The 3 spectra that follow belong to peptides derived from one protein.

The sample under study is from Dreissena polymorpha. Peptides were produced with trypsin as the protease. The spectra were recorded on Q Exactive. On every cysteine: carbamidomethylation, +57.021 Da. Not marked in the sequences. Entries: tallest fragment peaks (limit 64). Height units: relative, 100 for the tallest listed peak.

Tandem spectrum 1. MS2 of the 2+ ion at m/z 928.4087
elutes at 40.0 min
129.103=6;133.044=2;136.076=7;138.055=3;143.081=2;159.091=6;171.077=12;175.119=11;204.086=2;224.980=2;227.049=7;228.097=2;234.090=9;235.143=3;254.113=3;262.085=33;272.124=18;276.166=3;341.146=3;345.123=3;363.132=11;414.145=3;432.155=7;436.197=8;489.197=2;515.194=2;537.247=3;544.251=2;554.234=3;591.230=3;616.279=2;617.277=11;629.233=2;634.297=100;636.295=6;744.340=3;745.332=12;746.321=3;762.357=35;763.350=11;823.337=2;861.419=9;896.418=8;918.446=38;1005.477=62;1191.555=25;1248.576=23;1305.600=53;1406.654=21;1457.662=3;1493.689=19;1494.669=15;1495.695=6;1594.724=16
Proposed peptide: TCTSTGGWSGVQPTCTR
Posterior probability: 0.99
Explained peaks: y1 (175.12), y2 (276.17), y3 (436.20), y4 (537.25), y5 (634.30), y6 (762.36), y7 (861.42), y8 (918.45), y9 (1005.48), y10 (1191.56), y11 (1248.58), y12 (1305.60), y13 (1406.65), y14 (1493.69), y15 (1594.72), b2 (262.09), b3 (363.13), y5-17 (617.28), y6-18 (744.34), y6-17 (745.33), b3-18 (345.12), b4-18 (432.16), a2 (234.09), C(cam) immonium (133.04), W immonium (159.09)

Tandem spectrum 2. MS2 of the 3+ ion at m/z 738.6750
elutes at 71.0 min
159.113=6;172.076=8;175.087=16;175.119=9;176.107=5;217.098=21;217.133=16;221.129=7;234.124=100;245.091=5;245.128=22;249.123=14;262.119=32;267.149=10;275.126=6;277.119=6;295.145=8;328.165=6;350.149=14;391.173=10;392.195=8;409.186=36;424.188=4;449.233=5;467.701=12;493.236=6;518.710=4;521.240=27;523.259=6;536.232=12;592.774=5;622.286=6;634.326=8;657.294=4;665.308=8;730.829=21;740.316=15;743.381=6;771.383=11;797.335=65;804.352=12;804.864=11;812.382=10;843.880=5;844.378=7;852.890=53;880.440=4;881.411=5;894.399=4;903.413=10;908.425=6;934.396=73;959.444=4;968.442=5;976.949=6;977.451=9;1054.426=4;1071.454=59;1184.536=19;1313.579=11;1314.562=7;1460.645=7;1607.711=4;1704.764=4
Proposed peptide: NFFTPFFEIHHGGCGGFSR
Posterior probability: 0.90
Explained peaks: y1 (175.12), y5 (523.26), y7 (740.32), y8 (797.34), y9 (934.40), y9^2 (467.70), y10 (1071.45), y10^2 (536.23), y11 (1184.54), y11^2 (592.77), y12 (1313.58), y12^2 (657.29), y13 (1460.65), y13^2 (730.83), y14 (1607.71), y14^2 (804.35), y15 (1704.76), y15^2 (852.89), b2 (262.12), b3 (409.19), y2-17 (245.13), y3-17 (392.20), y10-17 (1054.43), y15-18^2 (843.88), y15-17^2 (844.38), y17-17^2 (968.44), b2-17 (245.09), b3-18 (391.17), b16-18^2 (894.40), a2 (234.12), FT-28 internal (221.13), FT internal (249.12), FF-28 internal (267.15), HH internal (275.13), FE internal (277.12), FF internal (295.15), FFE internal (424.19), PFFE internal (521.24), PFFEI internal (634.33), PFFEIH internal (771.38)

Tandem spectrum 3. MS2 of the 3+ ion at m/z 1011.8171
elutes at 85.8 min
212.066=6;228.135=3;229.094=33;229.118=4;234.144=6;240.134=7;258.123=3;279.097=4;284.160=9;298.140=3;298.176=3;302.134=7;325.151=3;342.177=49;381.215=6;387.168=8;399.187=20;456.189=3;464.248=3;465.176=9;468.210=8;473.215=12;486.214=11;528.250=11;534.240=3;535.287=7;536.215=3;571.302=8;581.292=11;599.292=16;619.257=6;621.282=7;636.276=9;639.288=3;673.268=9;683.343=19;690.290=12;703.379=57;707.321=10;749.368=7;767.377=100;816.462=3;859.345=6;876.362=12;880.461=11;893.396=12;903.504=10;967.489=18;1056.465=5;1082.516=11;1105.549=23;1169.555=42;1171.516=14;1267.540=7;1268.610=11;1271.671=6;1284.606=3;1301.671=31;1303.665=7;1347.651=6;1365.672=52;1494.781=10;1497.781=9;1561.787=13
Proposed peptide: NNLMYAWYDLSTPVPVSDSLPAAM(+15.99)FSK
Posterior probability: 0.99
Explained peaks: y2 (234.14), y3 (381.22), y4 (528.25), y5 (599.29), y7 (767.38), y8 (880.46), y9 (967.49), y10 (1082.52), y11 (1169.56), y12 (1268.61), y13 (1365.67), y13^2 (683.34), y15 (1561.79), b2 (229.09), b3 (342.18), b4 (473.22), b5 (636.28), b6 (707.32), b7 (893.40), b8 (1056.47), y4-64 (464.25), y5-64 (535.29), y7-64 (703.38), y7-18 (749.37), y8-64 (816.46), y11-64 (1105.55), y13-64 (1301.67), y13-18 (1347.65), b2-17 (212.07), b3-17 (325.15), b4-17 (456.19), b5-17 (619.26), b6-17 (690.29), b7-17 (876.36), b10-17 (1267.54), NL internal (228.14), DL internal (229.12), PAA internal (240.13), AW internal (258.12), YD internal (279.10), PVS internal (284.16), TPV internal (298.18), VSD internal (302.13), PAAM(+15.99) internal (387.17), PVSD internal (399.19), WYD internal (465.18), PAAM(+15.99)F internal (534.24), AWYD internal (536.22)

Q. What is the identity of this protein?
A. Sushi domain-containing protein (DPMN_100300, A0A9D4LH93).

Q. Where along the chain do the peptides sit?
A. NFFTPFFEIHHGGCGGFSR (213-231), NNLMYAWYDLSTPVPVSDSLPAAMFSK (478-504), TCTSTGGWSGVQPTCTR (577-593).

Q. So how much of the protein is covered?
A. covered=63; length=611 residues; coverage=10%